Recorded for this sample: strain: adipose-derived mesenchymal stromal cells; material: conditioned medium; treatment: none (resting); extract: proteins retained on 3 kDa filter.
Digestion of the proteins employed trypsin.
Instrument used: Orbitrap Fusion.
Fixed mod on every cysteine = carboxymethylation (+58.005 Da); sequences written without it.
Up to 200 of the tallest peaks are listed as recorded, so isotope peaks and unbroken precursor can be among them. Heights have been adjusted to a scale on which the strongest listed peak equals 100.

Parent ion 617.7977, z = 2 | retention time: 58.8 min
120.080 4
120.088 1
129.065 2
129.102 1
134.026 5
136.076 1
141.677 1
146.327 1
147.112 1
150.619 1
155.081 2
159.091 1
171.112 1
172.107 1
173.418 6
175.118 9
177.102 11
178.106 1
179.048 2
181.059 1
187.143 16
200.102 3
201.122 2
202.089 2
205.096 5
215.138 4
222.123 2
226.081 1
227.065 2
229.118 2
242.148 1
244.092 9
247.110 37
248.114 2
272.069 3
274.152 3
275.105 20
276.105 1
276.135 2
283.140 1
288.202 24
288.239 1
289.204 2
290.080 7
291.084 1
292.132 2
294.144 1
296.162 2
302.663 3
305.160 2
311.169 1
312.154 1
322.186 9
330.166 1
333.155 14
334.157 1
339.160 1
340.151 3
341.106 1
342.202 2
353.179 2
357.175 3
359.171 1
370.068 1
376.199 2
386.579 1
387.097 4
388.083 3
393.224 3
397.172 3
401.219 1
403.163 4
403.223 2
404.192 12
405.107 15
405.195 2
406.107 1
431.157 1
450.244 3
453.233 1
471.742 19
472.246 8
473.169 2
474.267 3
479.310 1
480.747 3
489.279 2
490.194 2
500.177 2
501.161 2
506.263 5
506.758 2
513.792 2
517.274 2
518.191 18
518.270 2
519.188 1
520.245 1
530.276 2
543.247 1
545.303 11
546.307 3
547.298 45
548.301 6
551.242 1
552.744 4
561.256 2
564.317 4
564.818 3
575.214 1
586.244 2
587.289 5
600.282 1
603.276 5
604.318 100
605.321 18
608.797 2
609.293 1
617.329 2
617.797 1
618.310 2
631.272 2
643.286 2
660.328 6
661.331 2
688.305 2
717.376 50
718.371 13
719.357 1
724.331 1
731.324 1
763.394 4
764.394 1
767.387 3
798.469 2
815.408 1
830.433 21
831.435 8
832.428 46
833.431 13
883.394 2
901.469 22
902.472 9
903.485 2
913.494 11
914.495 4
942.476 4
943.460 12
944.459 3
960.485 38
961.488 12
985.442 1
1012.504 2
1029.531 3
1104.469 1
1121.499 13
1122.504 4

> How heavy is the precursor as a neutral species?
Applying (m/z − 1.00728) × 2 yields 1233.581 Da.

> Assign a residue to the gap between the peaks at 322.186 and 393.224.
Gap: 71.038 | Match: alanine (A) | Residue mass: 71.037

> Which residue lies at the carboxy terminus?
Arginine (R).

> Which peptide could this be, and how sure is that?
LCQDLGPGAFR (99%)

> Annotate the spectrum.
- y6, 604.32
- y8, 832.43
- y5, 547.30
- y9, 960.49
- a2, 247.11
- b2, 275.11
- y9-H2O++, 471.74
- y6 iso1, 605.32
- b4, 518.19
- int CQD, 405.11
- y10, 1121.50
- y8 iso1, 833.43
- y9 iso1, 961.49
- y9-NH3, 943.46
- y1, 175.12
- int QD, 244.09
- y2, 322.19
- y9-H2O++ iso1, 472.25
- int CQ, 290.08
- y5 iso1, 548.30
- a5, 603.28
- y6-NH3, 587.29
- b3, 403.16
- immonium F, 120.08
- y10 iso1, 1122.50
- y10-NH3++, 552.74
- y9-H2O, 942.48
- y9++, 480.75
- y5++, 274.15
- int QDL, 357.18
- y4, 450.24
- y9-NH3 iso1, 944.46
- y3, 393.22
- y6++, 302.66
- a2 iso1, 248.11
- b4-H2O, 500.18
- a4, 490.19
- b4-NH3, 501.16
- int DL-CO, 201.12
- y10++, 561.26
- b5, 631.27
- y3-NH3, 376.20
- int DL, 229.12
- y2-NH3, 305.16
- int GA, 129.07
- int GAF, 276.14
- int GP, 155.08
- precursor++, 617.80
- y10-NH3, 1104.47
- y8-NH3, 815.41
- b2 iso1, 276.11
- int CQD iso1, 406.11
- int GPGA, 283.14
- int CQ iso1, 291.08
- int LG, 171.11
Likely also present: GFQALGDAADIR, charge 2, m/z 617.31; its peaks: b2 205.10, y2 288.20, b3 333.16, b4 404.19, y4 474.27, b5 517.27, y5 545.30, y6 660.33, y8 830.43, y9 901.47, y10 1029.53